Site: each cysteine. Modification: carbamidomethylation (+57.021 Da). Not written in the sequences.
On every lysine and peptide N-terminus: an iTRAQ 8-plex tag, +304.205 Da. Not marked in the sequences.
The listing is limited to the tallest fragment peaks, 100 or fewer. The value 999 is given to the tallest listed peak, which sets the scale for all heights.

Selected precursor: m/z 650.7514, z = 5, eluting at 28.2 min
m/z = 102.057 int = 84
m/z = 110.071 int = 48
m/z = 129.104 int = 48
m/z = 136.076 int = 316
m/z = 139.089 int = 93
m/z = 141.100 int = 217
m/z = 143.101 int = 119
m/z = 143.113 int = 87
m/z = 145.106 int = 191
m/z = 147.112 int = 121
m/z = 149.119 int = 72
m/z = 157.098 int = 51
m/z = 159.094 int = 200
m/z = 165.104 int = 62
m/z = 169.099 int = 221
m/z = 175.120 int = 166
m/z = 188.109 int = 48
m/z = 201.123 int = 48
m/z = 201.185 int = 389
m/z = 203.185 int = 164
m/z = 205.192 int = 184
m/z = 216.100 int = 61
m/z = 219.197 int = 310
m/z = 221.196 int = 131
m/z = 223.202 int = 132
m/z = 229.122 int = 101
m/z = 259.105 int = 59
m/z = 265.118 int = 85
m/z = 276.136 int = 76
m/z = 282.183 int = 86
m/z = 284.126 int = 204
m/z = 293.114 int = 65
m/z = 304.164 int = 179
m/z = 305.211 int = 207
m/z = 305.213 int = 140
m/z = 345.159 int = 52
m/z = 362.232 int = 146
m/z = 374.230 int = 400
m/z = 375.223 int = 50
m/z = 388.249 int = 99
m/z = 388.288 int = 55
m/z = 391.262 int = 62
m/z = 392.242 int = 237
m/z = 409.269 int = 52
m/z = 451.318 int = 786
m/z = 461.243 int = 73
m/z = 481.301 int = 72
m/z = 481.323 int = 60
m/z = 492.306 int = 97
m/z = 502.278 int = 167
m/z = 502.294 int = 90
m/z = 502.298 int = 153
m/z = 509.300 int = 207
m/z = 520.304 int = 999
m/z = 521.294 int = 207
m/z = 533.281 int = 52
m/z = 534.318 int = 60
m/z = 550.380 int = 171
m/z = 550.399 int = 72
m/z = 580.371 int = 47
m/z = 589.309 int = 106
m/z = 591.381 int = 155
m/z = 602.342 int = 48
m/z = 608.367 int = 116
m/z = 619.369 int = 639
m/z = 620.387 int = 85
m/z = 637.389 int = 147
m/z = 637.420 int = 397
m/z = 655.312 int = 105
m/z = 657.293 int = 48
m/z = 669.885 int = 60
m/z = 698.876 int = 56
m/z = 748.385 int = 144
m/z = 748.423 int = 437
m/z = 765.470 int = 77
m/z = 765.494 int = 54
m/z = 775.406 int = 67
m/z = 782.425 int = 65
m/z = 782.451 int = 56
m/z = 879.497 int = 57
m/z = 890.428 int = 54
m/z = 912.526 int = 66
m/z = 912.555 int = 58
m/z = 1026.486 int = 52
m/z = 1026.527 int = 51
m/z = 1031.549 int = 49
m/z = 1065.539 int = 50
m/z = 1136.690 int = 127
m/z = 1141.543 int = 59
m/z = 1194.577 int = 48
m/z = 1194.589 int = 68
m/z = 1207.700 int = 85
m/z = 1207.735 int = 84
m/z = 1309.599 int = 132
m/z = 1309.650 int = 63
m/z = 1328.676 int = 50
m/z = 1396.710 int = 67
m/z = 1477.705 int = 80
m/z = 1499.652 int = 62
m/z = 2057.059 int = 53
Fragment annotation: y1 451.318, y2 550.380, y3 637.420, y4 765.470, y5 912.555, b1 392.242, b2 520.304, b3 619.369, b4 748.423, b7 1031.549, b8 1194.589, b13 2057.059, y3-NH3 620.387, y4-H2O 2+ 374.230, b2-H2O 502.294, b3-NH3 602.342, a2 492.306, a3 591.381, int(PAL) 282.183, int(PAD) 284.126, Imm-Y 136.076, tag ion 305.213
Putative IDs:
#1 SQVEPADYKADEDPALFQSVK	0.99
PTMs: only the fixed ones
Formula: C124[13C]21H229N34[15N]3O46
Calculated mass: 3248.7333 Da
Explained intensity: 41%
Bonds covered: 12 of 20
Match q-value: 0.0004
Organism: Felis catus
Neutral mass: 3248.721 Da

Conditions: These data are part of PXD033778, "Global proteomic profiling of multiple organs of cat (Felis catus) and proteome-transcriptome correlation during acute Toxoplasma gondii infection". Derived from Felis catus. Cats were orally infected with Toxoplasma gondii PRU cysts or given PBS, and six organs were harvested on day 7 post-infection. iTRAQ 8-plex proteomics compared infected and control cats in each organ. Sample conditions: time: 7 days post-infection. The proteins had been digested by trypsin. The instrument was TripleTOF 5600.